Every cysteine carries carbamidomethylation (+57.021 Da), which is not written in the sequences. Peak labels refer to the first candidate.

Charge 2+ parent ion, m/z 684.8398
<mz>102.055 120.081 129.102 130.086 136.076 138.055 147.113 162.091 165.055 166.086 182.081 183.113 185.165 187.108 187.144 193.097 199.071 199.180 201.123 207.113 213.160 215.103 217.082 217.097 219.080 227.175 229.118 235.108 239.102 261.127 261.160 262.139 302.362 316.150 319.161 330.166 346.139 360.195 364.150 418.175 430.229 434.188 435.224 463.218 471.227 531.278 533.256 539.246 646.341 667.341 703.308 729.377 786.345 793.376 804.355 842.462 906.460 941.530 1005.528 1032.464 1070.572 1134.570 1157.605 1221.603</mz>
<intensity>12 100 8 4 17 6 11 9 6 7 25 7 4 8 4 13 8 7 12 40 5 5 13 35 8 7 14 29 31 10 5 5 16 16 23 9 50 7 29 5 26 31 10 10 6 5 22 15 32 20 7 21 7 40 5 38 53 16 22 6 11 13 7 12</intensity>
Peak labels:
m/z 147.113: y1 +K
m/z 262.139: y2 +D
m/z 319.161: y3 +G
m/z 434.188: y4 +D
m/z 533.256: y5 +V
m/z 646.341: y6 +L
m/z 793.376: y7 +M(ox)
m/z 906.460: y8 +L
m/z 1005.528: y9 +V
m/z 1134.570: y10 +E
m/z 1221.603: y11 +S
m/z 235.108: b2 +FS
m/z 364.150: b3 +E
m/z 463.218: b4 +V
m/z 129.102: y1-H2O
m/z 130.086: y1-NH3
m/z 729.377: y7-CH4SO
m/z 842.462: y8-CH4SO
m/z 941.530: y9-CH4SO
m/z 1070.572: y10-CH4SO
m/z 1157.605: y11-CH4SO
m/z 217.097: b2-H2O
m/z 346.139: b3-H2O
m/z 207.113: a2
m/z 435.224: a4
m/z 185.165: int. VL-CO
m/z 187.108: int. VD-CO
m/z 199.071: int. SE-H2O
m/z 201.123: int. EV-CO
m/z 213.160: int. VL
m/z 215.103: int. VD
m/z 217.082: int. SE
m/z 229.118: int. EV
m/z 261.127: int. LM(ox)
m/z 316.150: int. SEV
m/z 360.195: int. VLM(ox)
m/z 102.055: imm E
m/z 120.081: imm F
Best hit: FSEVLM(ox)LVDGDK
Conf.: 0.99
Share of listed intensity explained: 74%; Bonds covered: 11 of 11; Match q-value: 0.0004; Species: Legionella pneumophila; Order not fixed by the main ion series: none

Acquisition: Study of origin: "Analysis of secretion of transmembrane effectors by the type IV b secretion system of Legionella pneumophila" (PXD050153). The sample is from Legionella pneumophila. Digested with trypsin. Which instrument and fragmentation? Q Exactive and HCD.